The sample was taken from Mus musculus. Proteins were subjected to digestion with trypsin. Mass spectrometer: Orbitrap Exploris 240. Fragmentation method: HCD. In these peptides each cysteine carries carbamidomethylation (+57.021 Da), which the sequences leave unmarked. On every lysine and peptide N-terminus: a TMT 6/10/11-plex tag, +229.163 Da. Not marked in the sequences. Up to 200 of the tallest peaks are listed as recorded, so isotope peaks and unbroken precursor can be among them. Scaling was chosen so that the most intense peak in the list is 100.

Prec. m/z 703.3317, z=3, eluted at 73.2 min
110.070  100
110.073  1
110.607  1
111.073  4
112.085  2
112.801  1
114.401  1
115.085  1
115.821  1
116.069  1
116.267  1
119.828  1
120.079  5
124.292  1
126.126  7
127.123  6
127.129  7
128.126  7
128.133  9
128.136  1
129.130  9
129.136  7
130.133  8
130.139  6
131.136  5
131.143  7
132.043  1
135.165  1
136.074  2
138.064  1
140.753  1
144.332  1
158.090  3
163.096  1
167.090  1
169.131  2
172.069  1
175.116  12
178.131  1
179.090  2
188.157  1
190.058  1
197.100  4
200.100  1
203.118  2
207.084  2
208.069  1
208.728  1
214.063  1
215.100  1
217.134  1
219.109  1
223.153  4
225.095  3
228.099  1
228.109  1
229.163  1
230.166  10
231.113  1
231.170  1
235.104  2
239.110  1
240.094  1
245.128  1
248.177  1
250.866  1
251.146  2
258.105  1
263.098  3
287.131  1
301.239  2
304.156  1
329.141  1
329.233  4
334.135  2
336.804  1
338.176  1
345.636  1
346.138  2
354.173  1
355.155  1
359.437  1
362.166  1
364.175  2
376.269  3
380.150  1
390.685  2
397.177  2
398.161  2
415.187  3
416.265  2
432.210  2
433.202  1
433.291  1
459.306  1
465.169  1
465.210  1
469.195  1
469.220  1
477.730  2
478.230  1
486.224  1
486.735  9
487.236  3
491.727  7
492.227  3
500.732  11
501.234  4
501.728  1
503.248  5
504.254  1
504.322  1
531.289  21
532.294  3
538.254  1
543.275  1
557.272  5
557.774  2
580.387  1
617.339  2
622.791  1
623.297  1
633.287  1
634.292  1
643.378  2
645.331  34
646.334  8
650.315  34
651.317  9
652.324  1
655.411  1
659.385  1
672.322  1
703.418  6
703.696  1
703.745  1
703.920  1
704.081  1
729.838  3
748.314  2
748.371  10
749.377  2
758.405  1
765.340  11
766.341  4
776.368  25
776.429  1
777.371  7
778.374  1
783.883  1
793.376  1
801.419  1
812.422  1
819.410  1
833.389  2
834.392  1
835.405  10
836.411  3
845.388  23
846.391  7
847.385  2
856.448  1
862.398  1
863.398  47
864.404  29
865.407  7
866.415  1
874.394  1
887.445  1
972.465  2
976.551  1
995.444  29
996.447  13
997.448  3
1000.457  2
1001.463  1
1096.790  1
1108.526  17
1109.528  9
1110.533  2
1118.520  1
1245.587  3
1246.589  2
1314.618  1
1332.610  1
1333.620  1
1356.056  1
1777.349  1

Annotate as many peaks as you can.
ion	m/z
y1	175.116
y2	304.156
y3	432.210
y4	503.248
y5	650.315
y6	765.340
y8	995.444
y9	1108.526
y10	1245.587
y10++	623.297
y11	1332.610
b1	329.233
b2	416.265
b3	531.289
b4	645.331
b5	776.368
b6	863.398
b7	1000.457
b7++	500.732
b8++	557.272
b9++	622.791
b10++	672.322
b11++	729.838
y1-NH3	158.090
y2-NH3	287.131
y3-NH3	415.187
y4-NH3	486.224
y5-NH3	633.287
y6-NH3	748.314
b6-H2O	845.388
b7-H2O++	491.727
a1	301.239
a4	617.339
a5	748.371
a6	835.405
a7	972.465
int(SH-CO)	197.100
int(AQ)	200.100
int(MV-CO)	203.118
int(SH-H2O)	207.084
int(VD)	215.100
int(LM-CO)	217.134
int(FA)	219.109
int(HL-CO)	223.153
int(SH)	225.095
int(MV)	231.113
int(DF-CO)	235.104
int(QE-H2O)	240.094
int(LM)	245.128
int(HL)	251.146
int(QE)	258.105
int(DF)	263.098
int(AQE)	329.141
int(DFA)	334.135
int(SHL)	338.176
int(MVD)	346.138
int(VDF)	362.166
int(VDFA)	433.202
imm H	110.070
imm R-NH3	112.085
imm F	120.079
cleaved tag	230.166
reporter	126.126
reporter	127.123
reporter	127.129
reporter	128.126
reporter	128.133
reporter	128.136
reporter	129.130
reporter	129.136
reporter	130.133
reporter	130.139
reporter	131.136
reporter	131.143
imm H 13C	111.073
cleaved tag 13C	231.170
b7-H2O++ 13C	492.227
b7++ 13C	501.234
y4 13C	504.254
b3 13C	532.294
b8++ 13C	557.774
y5-NH3 13C	634.292
b4 13C	646.334
y5 13C	651.317
y5 13C2	652.324
a5 13C	749.377
y6 13C	766.341
b5 13C	777.371
b5 13C2	778.374
a6 13C	836.411
b6-H2O 13C	846.391
b6 13C	864.404
b6 13C2	865.407
b6 13C3	866.415
y8 13C	996.447
y8 13C2	997.448
b7 13C	1001.463
y9 13C	1109.528
y9 13C2	1110.533
y10 13C	1246.589
y11 13C	1333.620

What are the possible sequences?
VSDNMSHLMVDFAQER
Est. probability: 0.99
Other contenders: n/a

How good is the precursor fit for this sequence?
Using the theoretical m/z of 703.3416, one obtains an error of -14.1 ppm.

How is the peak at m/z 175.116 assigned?
The signal at m/z 175.116 corresponds to y1, namely the last residue (R), charge 1+.

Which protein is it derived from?
Fibronectin type III and SPRY domain-containing protein 1 (Fsd1, Q7TPM6), residues 138 to 153.